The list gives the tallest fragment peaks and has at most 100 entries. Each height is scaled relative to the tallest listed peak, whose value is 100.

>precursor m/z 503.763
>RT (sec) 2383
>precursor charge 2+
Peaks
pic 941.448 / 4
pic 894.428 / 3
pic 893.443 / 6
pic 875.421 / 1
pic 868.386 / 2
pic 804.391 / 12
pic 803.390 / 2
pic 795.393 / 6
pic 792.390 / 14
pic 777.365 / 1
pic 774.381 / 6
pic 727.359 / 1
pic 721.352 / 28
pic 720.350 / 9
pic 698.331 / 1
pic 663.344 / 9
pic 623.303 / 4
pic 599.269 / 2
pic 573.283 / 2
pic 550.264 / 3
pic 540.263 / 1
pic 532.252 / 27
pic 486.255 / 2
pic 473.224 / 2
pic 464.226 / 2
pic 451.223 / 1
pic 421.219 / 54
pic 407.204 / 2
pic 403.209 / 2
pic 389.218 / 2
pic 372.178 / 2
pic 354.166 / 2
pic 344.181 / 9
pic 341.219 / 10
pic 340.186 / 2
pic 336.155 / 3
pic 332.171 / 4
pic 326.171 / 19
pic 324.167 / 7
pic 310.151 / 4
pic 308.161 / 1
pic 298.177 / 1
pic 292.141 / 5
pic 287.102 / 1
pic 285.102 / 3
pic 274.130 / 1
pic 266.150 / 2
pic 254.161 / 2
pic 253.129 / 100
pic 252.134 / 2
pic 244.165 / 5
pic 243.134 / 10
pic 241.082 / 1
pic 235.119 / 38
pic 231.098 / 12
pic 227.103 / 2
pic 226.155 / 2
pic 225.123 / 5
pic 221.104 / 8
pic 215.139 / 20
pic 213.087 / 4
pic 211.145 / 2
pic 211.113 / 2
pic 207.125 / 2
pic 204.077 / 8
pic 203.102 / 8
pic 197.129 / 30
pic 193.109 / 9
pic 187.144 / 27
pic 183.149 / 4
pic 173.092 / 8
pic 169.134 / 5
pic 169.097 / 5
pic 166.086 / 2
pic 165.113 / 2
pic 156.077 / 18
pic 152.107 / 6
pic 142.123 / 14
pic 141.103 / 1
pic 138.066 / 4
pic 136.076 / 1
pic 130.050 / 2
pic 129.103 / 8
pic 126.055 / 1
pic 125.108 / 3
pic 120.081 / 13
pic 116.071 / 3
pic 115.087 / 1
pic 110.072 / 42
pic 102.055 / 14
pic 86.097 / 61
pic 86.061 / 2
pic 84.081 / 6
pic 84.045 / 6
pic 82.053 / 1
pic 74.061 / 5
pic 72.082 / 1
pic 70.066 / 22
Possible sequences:
* LTELEPAPH (confident)
Calculated mass: 1005.5131 Da
Bonds covered: 8 of 8
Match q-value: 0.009
Species: Homo sapiens
Order not shown by the fragments: none
Ion assignments: y1 = 156.077; y2 = 253.129; y3 = 324.167; y4 = 421.219; y4++ = 211.113; y5 = 550.264; y6 = 663.344; y7 = 792.390; y8 = 893.443; b2 = 215.139; b3 = 344.181; y1-H2O = 138.066; y2-H2O = 235.119; y4-H2O = 403.209; y5-H2O = 532.252; y7-H2O = 774.381; y8-H2O = 875.421; b2-H2O = 197.129; b3-H2O = 326.171; a2 = 187.144; int PA-CO = 141.103; int PA = 169.097; int TE-CO = 203.102; int TE-H2O = 213.087; int EL-H2O = 225.123; int EP = 227.103; int TE = 231.098; int EL = 243.134; int PAP = 266.150; int LEP = 340.186; int ELE-H2O = 354.166; int ELE = 372.178; int TELE = 473.224; Imm-P = 70.066; Imm-T = 74.061; Imm-E-H2O = 84.045; Imm-L/I = 86.097; Imm-E = 102.055; Imm-H = 110.072

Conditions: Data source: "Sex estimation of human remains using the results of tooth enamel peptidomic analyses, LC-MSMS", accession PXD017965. Source organism: Homo sapiens. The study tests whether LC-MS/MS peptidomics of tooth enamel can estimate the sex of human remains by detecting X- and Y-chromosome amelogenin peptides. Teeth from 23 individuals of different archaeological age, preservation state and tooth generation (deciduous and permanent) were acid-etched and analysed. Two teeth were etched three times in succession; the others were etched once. Recorded for this sample: material: tooth enamel (archaeological remains). No enzymatic digestion preceded the measurement of these peptides. Instrument of acquisition: Q Exactive.